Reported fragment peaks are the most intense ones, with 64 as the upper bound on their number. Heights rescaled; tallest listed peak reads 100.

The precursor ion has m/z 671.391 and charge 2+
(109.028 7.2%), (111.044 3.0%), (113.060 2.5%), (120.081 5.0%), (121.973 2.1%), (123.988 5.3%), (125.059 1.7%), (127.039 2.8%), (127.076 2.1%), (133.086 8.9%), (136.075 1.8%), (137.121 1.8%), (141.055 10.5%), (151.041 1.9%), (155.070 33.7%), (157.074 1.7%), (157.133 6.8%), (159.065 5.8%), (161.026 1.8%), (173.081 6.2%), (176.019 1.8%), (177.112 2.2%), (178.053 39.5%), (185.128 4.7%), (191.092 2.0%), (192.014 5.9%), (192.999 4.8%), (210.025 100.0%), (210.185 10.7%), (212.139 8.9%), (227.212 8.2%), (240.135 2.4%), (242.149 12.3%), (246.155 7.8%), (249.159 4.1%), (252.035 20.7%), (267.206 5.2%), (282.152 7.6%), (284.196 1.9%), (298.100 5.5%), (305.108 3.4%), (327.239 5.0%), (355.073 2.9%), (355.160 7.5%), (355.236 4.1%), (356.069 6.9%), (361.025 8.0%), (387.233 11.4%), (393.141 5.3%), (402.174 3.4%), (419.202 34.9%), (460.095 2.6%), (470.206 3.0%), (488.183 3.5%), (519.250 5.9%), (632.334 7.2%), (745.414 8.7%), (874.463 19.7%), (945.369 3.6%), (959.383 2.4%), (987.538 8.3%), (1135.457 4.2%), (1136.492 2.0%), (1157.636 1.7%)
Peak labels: 246.155 is y2; 519.250 is y5; 632.334 is y6; 745.414 is y7; 874.463 is y8; 987.538 is y9; 1157.636 is y11; 185.128 is b2; 242.149 is b3; 355.236 is b4; 157.133 is a2; 327.239 is a4
Leading candidate: ALGLLELLASDAR (0.99)
Modified residues: none | Elemental formula: C59H104N16O19 | Calculated mass: 1340.7664 Da | Observed mass: 1340.767 Da | Order not shown by the fragments: A1-L2, A9-D11, A12-R13

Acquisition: Protease used: trypsin. The data come from Orbitrap Fusion. Processing: isotope clusters collapsed and converted to charge 1; other peaks left as measured.